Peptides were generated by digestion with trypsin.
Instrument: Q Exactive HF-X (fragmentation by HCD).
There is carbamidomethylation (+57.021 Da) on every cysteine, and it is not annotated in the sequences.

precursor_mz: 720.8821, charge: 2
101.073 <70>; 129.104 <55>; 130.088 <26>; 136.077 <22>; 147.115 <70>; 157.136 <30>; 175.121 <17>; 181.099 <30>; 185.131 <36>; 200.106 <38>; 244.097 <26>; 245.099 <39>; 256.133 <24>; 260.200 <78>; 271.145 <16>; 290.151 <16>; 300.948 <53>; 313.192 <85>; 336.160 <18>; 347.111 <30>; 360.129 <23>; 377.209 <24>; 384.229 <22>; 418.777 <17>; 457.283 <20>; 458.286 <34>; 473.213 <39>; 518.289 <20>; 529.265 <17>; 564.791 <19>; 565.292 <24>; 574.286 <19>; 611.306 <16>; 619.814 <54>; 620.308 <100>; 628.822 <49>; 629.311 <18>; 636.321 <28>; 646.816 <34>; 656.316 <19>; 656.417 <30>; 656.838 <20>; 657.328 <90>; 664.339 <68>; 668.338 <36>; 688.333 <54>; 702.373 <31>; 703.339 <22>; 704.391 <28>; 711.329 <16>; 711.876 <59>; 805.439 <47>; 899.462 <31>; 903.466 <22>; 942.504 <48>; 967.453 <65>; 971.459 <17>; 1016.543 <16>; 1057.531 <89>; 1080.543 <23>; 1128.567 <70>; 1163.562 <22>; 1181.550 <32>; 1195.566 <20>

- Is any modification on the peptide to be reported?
  The answer is yes: deamidation on N5.

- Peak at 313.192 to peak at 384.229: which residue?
  A residue mass of 71.037, that of alanine (A), matches the observed gap of 71.037.

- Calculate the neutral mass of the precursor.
  Take the m/z, subtract 1.00728, multiply what remains by 2, and you get 1439.750 Da.

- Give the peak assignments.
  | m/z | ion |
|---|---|
| 620.308 | y11-NH3++ |
| 1057.531 | y9 |
| 313.192 | b3 |
| 260.200 | y2 |
| 101.073 | imm. Q |
| 1128.567 | y10 |
| 147.115 | y1 |
| 664.339 | y12++ |
| 711.876 | prec-H2O++ |
| 129.104 | y1-H2O |
| 619.814 | y11-H2O++ |
| 628.822 | y11++ |
| 942.504 | y8 |
| 805.439 | y7 |
| 200.106 | internal AQ |
| 185.131 | b2 |
| 1181.550 | b11 |
| 157.136 | a2 |
| 636.321 | b6 |
| 704.391 | y6 |
| 130.088 | y1-NH3 |
| 565.292 | y10++ isotope |
| 1163.562 | b11-H2O |
| 384.229 | b4 |
| 518.289 | y4 |
| 564.791 | y10++ |
| 529.265 | y9++ |
| 271.145 | internal AQA |

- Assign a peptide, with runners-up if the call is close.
  IAQAN(deam)HTSVEELK
Confidence in the match: 99%

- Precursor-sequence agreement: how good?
  theoretical_mz=720.8701; error=+16.7 ppm.

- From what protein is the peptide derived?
  Endopeptidase p60 (CNY62_03815, A0A1D2L2U8, Brochothrix thermosphacta), residues 89 to 101.

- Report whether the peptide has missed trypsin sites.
  Zero missed sites.